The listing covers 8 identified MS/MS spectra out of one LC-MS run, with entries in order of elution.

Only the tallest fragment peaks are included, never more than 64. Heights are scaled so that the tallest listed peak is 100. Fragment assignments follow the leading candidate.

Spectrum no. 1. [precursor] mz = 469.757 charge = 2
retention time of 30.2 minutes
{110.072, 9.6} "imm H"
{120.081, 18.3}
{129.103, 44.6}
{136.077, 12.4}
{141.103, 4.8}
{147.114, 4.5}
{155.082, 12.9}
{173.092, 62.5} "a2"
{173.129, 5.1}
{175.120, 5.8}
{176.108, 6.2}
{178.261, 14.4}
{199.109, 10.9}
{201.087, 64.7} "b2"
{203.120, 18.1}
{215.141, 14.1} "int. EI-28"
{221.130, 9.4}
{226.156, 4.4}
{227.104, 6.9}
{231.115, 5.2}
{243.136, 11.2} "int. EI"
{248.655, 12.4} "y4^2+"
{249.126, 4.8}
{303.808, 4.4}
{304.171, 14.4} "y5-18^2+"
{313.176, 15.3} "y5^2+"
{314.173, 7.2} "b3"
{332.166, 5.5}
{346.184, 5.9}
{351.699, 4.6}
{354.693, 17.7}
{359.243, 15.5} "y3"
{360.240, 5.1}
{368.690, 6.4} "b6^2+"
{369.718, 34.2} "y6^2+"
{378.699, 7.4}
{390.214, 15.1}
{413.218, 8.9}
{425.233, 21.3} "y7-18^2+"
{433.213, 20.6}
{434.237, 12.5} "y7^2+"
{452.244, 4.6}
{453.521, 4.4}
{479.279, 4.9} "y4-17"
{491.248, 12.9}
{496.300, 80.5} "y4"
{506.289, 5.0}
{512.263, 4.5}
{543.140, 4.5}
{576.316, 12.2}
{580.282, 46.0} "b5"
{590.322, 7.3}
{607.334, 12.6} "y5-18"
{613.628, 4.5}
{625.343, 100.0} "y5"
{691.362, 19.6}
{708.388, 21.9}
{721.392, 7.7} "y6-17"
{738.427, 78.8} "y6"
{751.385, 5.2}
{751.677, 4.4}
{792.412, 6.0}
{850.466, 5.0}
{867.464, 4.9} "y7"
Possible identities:
- AEIEHRAL (confidence 0.99)

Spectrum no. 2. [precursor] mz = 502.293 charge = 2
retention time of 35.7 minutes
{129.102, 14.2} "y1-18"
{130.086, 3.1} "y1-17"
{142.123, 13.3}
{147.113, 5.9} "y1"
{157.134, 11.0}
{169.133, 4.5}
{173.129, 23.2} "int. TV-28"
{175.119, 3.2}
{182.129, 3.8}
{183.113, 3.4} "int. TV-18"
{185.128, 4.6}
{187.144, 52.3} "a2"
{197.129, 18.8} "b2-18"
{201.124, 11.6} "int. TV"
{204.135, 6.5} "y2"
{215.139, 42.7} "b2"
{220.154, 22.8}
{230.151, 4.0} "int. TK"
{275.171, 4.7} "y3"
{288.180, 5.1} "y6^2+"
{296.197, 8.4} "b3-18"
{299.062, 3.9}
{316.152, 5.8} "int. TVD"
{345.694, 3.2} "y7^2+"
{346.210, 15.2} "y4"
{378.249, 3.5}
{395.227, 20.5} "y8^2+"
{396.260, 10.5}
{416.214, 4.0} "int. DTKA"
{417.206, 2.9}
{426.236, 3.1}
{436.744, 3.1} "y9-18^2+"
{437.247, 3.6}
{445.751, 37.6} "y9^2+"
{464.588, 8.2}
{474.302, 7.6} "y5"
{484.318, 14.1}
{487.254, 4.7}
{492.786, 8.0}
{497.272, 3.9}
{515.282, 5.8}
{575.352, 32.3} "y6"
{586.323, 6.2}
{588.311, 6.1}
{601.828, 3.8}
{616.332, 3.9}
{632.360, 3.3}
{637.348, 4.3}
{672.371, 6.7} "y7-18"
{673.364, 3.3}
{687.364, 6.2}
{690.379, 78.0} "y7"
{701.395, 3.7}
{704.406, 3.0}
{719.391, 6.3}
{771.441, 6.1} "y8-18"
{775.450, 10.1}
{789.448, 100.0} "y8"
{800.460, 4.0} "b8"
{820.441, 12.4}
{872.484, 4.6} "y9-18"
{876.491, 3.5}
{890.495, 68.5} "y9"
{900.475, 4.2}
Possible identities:
- ITVDTKAAGK (confidence 0.99)

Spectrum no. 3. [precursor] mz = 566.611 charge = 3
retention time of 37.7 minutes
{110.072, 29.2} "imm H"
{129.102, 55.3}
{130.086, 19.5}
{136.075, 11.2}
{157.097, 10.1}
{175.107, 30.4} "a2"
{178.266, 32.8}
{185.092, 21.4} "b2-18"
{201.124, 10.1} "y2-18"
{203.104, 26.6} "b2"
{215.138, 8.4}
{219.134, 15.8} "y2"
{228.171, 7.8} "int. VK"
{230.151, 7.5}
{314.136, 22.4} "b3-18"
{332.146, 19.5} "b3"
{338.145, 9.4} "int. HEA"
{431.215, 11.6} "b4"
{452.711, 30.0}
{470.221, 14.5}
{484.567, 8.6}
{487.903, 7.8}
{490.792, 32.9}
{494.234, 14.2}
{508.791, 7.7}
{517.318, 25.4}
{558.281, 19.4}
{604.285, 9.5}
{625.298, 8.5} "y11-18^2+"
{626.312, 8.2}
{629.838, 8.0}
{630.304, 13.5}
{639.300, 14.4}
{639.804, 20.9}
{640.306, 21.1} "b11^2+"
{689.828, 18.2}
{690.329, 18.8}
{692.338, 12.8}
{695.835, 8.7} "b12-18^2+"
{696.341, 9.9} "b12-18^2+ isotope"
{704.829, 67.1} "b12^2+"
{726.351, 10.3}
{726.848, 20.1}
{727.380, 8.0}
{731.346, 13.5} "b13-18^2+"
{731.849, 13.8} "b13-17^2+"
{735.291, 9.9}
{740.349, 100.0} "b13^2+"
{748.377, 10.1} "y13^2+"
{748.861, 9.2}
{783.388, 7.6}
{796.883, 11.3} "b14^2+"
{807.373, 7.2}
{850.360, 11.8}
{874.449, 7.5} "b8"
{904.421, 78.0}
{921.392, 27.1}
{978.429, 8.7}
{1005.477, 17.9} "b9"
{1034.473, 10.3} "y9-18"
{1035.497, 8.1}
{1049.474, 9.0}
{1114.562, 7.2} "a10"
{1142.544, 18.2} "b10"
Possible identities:
- TTEVKSVEMHHEALS (confidence 0.99)

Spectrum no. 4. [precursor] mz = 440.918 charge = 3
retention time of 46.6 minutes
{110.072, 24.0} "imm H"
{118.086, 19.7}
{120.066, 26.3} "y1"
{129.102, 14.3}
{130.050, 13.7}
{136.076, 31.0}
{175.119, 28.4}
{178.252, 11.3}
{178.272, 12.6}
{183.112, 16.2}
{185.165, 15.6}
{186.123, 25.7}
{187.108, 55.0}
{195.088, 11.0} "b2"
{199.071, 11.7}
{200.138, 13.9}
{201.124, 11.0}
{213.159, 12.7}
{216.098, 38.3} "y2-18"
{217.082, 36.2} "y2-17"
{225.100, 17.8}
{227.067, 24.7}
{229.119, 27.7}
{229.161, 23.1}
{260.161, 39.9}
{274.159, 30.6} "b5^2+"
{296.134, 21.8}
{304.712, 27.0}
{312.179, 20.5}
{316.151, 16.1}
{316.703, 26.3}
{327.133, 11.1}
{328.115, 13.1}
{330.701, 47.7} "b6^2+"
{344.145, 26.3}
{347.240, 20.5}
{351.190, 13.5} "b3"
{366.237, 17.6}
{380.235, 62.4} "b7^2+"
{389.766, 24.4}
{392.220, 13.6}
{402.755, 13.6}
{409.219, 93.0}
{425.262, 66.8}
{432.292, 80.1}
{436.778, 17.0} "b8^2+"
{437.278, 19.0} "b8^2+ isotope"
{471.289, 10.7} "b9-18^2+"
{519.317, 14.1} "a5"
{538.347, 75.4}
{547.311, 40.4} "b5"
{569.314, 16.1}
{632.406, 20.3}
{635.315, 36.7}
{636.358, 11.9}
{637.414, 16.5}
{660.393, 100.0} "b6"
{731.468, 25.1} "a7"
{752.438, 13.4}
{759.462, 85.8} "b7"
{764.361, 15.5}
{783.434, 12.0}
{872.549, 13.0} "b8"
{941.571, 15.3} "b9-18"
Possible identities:
- GHRPVLVLSQNT (confidence 0.99)

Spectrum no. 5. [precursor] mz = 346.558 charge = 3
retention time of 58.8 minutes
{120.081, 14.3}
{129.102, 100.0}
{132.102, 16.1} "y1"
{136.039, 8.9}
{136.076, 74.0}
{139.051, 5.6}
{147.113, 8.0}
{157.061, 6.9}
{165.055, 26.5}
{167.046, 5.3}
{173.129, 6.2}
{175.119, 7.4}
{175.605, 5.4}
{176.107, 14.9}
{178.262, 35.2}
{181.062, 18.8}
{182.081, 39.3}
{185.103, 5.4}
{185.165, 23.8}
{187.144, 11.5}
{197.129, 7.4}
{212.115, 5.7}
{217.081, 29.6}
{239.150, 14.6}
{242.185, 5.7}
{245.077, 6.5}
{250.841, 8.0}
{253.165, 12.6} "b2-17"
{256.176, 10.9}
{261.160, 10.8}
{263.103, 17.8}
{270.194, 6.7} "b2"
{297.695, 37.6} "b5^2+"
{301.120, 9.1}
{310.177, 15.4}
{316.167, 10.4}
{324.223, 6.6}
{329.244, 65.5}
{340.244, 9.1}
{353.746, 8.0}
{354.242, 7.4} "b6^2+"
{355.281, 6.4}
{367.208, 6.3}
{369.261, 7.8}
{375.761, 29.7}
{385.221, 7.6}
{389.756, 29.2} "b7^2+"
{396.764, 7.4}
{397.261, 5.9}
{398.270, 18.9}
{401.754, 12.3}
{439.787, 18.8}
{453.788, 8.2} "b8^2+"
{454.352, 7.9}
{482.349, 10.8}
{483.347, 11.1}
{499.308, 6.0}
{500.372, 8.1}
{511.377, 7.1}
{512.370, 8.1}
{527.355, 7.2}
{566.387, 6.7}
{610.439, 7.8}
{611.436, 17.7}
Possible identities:
- LRAPRLAQL (confidence 0.90)

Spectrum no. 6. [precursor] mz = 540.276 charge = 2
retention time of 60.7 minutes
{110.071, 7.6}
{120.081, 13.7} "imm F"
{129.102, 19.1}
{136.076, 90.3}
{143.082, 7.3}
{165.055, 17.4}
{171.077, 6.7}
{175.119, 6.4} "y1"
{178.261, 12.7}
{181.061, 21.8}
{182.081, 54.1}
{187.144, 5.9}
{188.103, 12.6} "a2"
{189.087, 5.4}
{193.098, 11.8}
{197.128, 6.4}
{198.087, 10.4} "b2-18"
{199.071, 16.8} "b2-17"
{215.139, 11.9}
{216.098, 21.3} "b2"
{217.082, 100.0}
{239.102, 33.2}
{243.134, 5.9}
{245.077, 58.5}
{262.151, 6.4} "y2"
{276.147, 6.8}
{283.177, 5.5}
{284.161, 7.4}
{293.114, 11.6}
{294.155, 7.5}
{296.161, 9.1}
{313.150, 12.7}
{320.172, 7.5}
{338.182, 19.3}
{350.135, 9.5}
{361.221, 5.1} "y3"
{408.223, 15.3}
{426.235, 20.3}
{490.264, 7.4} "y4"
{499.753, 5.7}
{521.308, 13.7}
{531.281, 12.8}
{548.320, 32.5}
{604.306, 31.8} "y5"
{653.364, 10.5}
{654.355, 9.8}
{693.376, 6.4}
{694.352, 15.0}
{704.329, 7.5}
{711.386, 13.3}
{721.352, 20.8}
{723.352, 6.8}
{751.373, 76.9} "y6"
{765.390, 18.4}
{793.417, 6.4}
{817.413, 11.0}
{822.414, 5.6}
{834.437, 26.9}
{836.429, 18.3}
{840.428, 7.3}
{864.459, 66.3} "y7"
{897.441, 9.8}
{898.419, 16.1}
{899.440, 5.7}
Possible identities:
- NTLFNEVSR (confidence 0.99)

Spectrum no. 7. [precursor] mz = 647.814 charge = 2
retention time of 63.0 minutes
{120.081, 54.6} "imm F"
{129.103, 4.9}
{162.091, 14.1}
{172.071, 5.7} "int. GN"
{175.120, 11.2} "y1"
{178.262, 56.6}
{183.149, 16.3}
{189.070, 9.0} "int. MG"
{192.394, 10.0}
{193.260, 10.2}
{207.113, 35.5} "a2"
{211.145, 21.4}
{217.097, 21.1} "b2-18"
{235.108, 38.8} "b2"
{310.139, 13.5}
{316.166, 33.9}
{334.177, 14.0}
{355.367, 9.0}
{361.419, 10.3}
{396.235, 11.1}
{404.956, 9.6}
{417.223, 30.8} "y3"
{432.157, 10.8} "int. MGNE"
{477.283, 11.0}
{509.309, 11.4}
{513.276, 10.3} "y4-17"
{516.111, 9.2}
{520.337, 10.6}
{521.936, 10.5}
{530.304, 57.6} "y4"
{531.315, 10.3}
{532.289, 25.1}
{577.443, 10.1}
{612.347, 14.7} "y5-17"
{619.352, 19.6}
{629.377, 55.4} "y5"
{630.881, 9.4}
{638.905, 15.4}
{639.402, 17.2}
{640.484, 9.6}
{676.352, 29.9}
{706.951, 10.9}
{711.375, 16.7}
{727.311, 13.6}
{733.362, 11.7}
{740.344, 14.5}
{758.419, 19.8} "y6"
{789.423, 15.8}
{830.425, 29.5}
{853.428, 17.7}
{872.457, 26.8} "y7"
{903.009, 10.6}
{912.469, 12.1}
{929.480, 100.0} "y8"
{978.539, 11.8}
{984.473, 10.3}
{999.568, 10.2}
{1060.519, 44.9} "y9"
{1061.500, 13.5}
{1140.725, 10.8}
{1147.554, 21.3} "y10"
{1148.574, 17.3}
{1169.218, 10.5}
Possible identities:
- FSMGNEVLQNR (confidence 0.99)

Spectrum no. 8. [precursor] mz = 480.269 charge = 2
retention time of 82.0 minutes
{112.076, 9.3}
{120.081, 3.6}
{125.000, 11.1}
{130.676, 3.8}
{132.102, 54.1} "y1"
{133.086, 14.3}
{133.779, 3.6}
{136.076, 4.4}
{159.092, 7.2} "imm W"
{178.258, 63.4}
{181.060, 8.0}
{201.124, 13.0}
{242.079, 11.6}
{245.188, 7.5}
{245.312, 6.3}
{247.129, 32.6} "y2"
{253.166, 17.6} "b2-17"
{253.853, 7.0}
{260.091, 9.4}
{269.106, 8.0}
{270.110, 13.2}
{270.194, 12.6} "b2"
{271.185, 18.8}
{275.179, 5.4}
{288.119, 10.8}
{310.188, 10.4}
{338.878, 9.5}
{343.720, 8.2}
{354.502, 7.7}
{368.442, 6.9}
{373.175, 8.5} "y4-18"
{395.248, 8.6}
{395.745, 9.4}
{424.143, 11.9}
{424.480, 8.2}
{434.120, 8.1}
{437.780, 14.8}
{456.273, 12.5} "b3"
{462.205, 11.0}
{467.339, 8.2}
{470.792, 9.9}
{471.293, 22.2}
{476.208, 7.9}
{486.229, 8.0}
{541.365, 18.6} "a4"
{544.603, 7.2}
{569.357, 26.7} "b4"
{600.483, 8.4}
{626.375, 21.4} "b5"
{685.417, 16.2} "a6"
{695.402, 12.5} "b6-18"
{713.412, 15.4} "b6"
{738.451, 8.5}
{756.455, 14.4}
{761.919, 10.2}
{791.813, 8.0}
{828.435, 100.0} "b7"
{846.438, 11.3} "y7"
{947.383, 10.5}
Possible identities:
- IRWIGSDL (confidence 0.99)

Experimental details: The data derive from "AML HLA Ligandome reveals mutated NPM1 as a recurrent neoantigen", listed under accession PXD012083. The sample under study is from Homo sapiens. The sample: clinical group: acute myeloid leukemia; extract: HLA-bound peptides (immunoprecipitation). The samples were not digested with a protease. The peptide ions were fragmented by HCD.